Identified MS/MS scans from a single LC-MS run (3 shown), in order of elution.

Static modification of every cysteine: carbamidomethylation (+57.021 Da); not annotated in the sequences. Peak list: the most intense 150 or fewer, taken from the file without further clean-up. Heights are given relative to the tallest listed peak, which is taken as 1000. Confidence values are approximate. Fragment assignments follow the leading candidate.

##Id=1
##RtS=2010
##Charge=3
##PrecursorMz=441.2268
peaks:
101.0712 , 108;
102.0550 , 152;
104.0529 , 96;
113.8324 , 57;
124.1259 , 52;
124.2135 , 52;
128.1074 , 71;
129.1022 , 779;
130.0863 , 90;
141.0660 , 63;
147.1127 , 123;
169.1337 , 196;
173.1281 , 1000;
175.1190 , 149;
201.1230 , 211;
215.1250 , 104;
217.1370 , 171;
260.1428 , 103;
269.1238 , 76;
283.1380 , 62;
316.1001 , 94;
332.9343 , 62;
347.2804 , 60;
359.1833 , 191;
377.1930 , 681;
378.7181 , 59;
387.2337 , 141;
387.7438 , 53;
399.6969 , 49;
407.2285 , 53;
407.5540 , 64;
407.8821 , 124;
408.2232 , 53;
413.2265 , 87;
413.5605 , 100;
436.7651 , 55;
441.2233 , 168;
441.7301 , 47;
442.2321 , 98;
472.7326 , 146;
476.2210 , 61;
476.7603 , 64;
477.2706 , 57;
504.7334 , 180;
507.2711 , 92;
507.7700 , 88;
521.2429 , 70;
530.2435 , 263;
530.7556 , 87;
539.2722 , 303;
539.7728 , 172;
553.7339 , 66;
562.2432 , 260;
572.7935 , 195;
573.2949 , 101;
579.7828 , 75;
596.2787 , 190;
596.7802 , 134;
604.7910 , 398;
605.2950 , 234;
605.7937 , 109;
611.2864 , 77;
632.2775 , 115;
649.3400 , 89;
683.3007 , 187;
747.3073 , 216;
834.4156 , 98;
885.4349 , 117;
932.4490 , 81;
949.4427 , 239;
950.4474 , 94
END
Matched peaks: 147.11 [y1 +K]; 407.23 [y3 +M(+15.99)L]; 649.34 [y5 +NQ]; 834.42 [y7 +GQ]; 949.44 [y8 +D]; 539.27 [y9++ +K]; 604.79 [y10++ +M]; 129.10 [y1-H2O]; 130.09 [y1-NH3]; 507.27 [y9-CH4SO++]; 530.76 [y9-NH3++]; 572.79 [y10-CH4SO++]; 596.28 [y10-NH3++]; 217.14 [a2]; 441.22 [precursor+++]; 101.07 [immonium Q]; 104.05 [immonium M]; 507.77 [y9-CH4SO++ isotope]; 539.77 [y9++ isotope]; 573.29 [y10-CH4SO++ isotope]; 596.78 [y10-NH3++ isotope]; 605.30 [y10++ isotope]; 605.79 [y10++ 2nd isotope]; 950.45 [y8 isotope]
Candidate: IMKDGQNQM(+15.99)LK
Confidence in the match: 99%
Monoisotopic mass: 1320.6530 Da; Share of listed intensity explained: 40%

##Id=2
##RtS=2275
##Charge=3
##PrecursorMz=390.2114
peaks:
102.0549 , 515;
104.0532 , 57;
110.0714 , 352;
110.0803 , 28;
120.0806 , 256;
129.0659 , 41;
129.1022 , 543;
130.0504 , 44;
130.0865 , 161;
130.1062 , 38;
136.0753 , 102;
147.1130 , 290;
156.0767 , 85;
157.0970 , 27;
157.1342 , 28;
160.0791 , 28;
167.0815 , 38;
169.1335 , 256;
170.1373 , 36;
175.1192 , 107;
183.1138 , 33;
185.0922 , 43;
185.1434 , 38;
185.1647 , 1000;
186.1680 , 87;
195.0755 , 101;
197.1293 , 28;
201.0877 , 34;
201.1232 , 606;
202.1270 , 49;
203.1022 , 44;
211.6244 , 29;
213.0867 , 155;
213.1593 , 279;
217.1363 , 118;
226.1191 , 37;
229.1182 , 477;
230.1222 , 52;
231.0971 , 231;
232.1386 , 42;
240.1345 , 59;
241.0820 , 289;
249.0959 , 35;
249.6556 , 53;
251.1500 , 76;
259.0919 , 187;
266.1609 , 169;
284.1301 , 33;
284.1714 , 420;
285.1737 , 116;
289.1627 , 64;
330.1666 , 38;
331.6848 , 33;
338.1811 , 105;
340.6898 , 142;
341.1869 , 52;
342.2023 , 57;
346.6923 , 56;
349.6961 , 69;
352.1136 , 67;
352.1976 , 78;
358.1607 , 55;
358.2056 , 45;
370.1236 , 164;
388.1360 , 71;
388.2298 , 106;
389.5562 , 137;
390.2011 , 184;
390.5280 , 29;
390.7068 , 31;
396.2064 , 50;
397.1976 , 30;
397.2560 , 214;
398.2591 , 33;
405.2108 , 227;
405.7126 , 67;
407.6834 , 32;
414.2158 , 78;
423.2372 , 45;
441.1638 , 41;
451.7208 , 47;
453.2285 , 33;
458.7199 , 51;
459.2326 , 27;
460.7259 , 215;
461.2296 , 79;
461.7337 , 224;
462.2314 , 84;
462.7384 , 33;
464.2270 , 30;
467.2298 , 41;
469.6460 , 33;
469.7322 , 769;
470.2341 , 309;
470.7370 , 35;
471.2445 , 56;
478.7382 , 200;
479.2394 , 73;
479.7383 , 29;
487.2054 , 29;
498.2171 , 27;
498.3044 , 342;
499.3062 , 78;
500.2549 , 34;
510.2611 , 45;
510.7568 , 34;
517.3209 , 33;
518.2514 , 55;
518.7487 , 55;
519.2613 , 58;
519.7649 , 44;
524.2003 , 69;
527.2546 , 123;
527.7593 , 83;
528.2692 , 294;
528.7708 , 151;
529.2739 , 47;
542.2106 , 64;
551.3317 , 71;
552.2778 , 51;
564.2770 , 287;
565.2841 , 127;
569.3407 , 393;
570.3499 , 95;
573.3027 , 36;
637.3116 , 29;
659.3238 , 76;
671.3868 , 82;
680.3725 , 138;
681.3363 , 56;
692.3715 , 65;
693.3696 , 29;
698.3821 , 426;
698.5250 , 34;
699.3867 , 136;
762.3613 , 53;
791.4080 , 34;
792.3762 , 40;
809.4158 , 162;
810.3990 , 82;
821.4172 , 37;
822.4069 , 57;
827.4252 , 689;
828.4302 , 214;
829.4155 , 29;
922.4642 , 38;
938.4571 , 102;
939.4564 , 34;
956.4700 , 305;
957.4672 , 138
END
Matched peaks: 147.11 [y1 +K]; 284.17 [y2 +H]; 397.26 [y3 +L]; 498.30 [y4 +T]; 249.66 [y4++]; 569.34 [y5 +A]; 698.38 [y6 +E]; 349.70 [y6++]; 827.43 [y7 +E]; 414.22 [y7++]; 956.47 [y8 +E]; 478.74 [y8++]; 528.27 [y9++ +V]; 213.16 [b2 +IV]; 342.20 [b3 +E]; 471.24 [b4 +E]; 129.10 [y1-H2O]; 130.09 [y1-NH3]; 266.16 [y2-H2O]; 551.33 [y5-H2O]; 680.37 [y6-H2O]; 340.69 [y6-H2O++]; 809.42 [y7-H2O]; 810.40 [y7-NH3]; 405.21 [y7-H2O++]; 938.46 [y8-H2O]; 469.73 [y8-H2O++]; 519.26 [y9-H2O++]; 185.16 [a2]; 201.09 [internal EA]; 201.12 [internal VE-CO]; 229.12 [internal VE]; 231.10 [internal EE-CO]; 241.08 [internal EE-H2O]; 251.15 [internal LH]; 259.09 [internal EE]; 352.20 [internal TLH]; 358.16 [internal VEE]; 370.12 [internal EEE-H2O]; 388.14 [internal EEE]; 423.24 [internal ATLH]; 487.21 [internal VEEE]; 102.05 [immonium E]; 110.07 [immonium H]; 130.11 [y1-H2O isotope]; 186.17 [a2 isotope]; 202.13 [internal VE-CO isotope]; 230.12 [internal VE isotope]; 285.17 [y2 isotope]; 398.26 [y3 isotope]; 405.71 [y7-H2O++ isotope]; 470.23 [y8-H2O++ isotope]; 470.74 [y8-H2O++ 2nd isotope]; 479.24 [y8++ isotope]; 479.74 [y8++ 2nd isotope]; 499.31 [y4 isotope]; 519.76 [y9-H2O++ isotope]; 528.77 [y9++ isotope]; 529.27 [y9++ 2nd isotope]; 699.39 [y6 isotope]; 828.43 [y7 isotope]; 939.46 [y8-H2O isotope]; 957.47 [y8 isotope]
Candidate: IVEEEATLHK
Confidence in the match: 99%
Monoisotopic mass: 1167.6136 Da; Share of listed intensity explained: 69%; Protein match: Acetylglutamate kinase (argB, A0A6N2X1T2)
Probable second peptide in the scan: LMTEKPEYR (3+), giving 175.12 [y1]; 338.18 [y2]; 564.28 [y4]; 692.37 [y5]; 821.42 [y6]; 829.42 [b7]; 922.46 [y7]

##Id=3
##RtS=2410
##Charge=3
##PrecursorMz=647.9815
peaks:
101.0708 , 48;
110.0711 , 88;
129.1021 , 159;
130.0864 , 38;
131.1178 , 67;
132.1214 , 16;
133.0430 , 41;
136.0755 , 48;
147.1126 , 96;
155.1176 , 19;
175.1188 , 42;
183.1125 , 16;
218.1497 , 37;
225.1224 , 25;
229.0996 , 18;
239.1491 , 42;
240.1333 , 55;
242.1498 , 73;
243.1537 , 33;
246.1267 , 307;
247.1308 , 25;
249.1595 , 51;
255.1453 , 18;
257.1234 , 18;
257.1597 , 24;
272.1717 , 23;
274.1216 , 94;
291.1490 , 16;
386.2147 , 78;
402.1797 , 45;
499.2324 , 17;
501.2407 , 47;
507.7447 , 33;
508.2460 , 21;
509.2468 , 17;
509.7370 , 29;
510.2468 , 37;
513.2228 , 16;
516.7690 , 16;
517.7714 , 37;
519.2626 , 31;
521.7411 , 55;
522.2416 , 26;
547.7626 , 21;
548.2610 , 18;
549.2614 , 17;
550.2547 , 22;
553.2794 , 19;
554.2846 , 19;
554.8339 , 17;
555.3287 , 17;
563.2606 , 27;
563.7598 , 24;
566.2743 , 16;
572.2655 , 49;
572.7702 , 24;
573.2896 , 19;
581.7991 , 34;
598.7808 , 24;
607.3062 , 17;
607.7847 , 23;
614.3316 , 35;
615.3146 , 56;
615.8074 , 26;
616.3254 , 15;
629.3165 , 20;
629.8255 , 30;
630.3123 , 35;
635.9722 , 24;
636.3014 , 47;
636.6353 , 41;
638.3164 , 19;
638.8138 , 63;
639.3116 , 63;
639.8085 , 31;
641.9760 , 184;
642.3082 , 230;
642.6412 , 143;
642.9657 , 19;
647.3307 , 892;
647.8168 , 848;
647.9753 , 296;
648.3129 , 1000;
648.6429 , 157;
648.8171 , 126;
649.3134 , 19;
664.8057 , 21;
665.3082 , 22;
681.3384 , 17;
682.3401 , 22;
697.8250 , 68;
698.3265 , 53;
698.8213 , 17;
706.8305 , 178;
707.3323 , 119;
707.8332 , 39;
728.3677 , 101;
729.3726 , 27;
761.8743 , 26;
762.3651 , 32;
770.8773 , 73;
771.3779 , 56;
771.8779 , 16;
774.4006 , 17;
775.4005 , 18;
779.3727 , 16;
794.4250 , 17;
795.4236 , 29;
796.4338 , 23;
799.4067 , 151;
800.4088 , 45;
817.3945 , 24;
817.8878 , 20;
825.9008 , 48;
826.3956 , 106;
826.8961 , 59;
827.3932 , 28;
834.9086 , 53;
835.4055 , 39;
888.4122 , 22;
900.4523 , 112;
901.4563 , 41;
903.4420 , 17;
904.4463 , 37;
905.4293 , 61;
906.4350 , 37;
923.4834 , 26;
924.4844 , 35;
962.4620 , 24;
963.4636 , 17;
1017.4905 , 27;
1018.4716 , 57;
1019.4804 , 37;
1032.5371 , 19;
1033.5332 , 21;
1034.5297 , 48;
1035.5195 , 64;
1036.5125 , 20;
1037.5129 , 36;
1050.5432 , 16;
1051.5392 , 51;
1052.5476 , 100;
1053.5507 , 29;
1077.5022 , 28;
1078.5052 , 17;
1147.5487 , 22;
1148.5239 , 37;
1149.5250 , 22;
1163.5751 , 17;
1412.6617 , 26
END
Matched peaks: 175.12 [y1 +R]; 272.17 [y2 +P]; 386.21 [y3 +N]; 501.24 [y4 +D]; 728.37 [y6 +NL]; 799.41 [y7 +A]; 900.45 [y8 +T]; 1037.51 [y9 +H]; 519.26 [y9++]; 1412.66 [y12 +PYD]; 706.83 [y12++]; 770.88 [y13++ +K]; 834.91 [y14++ +Q]; 274.12 [b2 +CI]; 402.18 [b3 +Q]; 521.74 [b8++]; 572.27 [b9++ +T]; 607.78 [b10++ +A]; 664.81 [b11++ +N]; 255.15 [y2-NH3]; 697.83 [y12-H2O++]; 761.87 [y13-H2O++]; 762.37 [y13-NH3++]; 825.90 [y14-H2O++]; 826.40 [y14-NH3++]; 563.26 [b9-H2O++]; 598.78 [b10-H2O++]; 133.04 [a1]; 246.13 [a2]; 641.98 [precursor-H2O+++]; 647.98 [precursor+++]; 242.15 [internal IQ]; 257.16 [internal QK]; 101.07 [immonium Q]; 110.07 [immonium H]; 136.08 [immonium Y]; 247.13 [a2 isotope]; 522.24 [b8++ isotope]; 563.76 [b9-H2O++ isotope]; 572.77 [b9++ isotope]; 642.31 [precursor-H2O+++ isotope]; 642.64 [precursor-H2O+++ 2nd isotope]; 665.31 [b11++ isotope]; 698.33 [y12-H2O++ isotope]; 707.33 [y12++ isotope]; 707.83 [y12++ 2nd isotope]; 729.37 [y6 isotope]; 771.38 [y13++ isotope]; 771.88 [y13++ 2nd isotope]; 800.41 [y7 isotope]; 826.90 [y14-NH3++ isotope]; 827.39 [y14-NH3++ 2nd isotope]; 835.41 [y14++ isotope]; 901.46 [y8 isotope]
Candidate: CIQKPYDHTANLDNPR
Confidence in the match: 99%
Monoisotopic mass: 1940.9163 Da; Share of listed intensity explained: 39%

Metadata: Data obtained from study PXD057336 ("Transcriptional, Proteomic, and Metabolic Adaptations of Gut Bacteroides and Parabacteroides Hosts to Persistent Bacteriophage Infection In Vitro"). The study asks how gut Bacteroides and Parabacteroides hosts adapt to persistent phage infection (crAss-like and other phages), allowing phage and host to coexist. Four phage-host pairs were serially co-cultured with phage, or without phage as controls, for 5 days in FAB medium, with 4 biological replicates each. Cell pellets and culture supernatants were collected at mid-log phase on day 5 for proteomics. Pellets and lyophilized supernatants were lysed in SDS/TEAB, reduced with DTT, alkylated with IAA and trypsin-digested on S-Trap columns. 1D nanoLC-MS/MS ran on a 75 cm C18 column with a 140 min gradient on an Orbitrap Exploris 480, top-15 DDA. Cleavage enzyme: trypsin. Fragmentation by HCD; spectra measured on Orbitrap Exploris 480.